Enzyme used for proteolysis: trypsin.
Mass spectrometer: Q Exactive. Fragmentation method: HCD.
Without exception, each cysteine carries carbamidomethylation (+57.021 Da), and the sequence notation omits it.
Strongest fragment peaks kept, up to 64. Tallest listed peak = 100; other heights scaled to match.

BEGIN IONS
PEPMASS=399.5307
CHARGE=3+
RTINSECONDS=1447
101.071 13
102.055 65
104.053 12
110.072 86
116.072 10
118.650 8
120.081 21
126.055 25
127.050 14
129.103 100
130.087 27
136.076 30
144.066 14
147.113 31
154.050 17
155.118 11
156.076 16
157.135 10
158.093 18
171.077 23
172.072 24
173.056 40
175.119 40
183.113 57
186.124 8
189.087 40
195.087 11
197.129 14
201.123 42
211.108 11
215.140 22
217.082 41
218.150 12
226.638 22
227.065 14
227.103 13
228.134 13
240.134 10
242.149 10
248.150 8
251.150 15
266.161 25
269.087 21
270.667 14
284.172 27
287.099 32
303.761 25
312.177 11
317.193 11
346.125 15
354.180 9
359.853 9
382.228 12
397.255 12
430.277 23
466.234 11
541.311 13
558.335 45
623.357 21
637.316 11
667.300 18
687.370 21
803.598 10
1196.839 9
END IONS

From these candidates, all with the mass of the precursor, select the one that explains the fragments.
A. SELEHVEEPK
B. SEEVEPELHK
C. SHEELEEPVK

Answer: B, SEEVEPELHK. b and y ions matched: 2 for A, 7 for B and 1 for C.

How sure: 99%
Peak labels: 129.10 (y1-H2O), 110.07 (imm H), 102.06 (imm E), 217.08 (b2), 189.09 (a2), 147.11 (y1), 130.09 (y1-NH3), 284.17 (y2), 266.16 (y2-H2O), 623.36 (y5), 346.13 (b3), 397.26 (y3), 312.18 (y5²⁺)